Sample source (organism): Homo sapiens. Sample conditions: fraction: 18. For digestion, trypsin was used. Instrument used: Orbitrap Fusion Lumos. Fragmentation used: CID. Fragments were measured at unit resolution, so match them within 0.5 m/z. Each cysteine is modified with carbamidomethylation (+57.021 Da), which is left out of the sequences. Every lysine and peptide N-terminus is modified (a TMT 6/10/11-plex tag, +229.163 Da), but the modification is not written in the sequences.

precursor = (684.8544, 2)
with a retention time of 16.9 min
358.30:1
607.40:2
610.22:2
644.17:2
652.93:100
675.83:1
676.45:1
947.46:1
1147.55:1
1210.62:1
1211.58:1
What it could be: {"QM[Oxidation]QECAK": "90%"}
Modified residues: oxidation on M2
Precursor error: -0.0 ppm
Matched intensity: 2%
Source protein: Exosome RNA helicase MTR4 (MTREX, P42285)
Protein positions: 934-940
Species: Homo sapiens
Annotated peaks: y3 = 607.40